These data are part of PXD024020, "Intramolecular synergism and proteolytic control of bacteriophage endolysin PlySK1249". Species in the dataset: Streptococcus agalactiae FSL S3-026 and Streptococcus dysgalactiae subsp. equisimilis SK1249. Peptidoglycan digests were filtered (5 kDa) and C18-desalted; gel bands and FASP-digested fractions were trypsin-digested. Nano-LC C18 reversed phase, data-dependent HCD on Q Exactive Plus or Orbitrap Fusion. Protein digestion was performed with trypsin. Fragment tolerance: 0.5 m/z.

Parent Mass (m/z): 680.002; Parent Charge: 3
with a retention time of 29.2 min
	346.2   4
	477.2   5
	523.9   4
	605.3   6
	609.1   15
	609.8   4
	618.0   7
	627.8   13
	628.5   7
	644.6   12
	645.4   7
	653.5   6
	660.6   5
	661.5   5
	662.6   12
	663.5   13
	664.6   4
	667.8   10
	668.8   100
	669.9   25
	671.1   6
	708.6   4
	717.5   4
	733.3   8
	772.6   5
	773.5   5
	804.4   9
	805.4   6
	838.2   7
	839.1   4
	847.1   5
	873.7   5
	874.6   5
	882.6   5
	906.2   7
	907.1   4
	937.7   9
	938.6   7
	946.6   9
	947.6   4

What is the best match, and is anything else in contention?
QVVNHVNSNNQAQQMAQK, 0.99

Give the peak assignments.
y3 346.2
y4 477.2
y5 605.3
y6 733.3
y7 804.4
y9^2 523.9
y16^2 906.2
b12^2 653.5
b13^2 717.5
b15^2 847.1
b16^2 882.6
b11-H2O^2 609.1
b12-H2O^2 644.6
b17-H2O^2 937.7
b17^2 or y17-H2O^2 946.6
y7 isotope 805.4

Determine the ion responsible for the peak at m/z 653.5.
The peak at m/z 653.5 is the ion b12^2, which here means the first 12 residues (QVVNHVNSNNQA), charge 2+.

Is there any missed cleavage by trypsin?
Zero.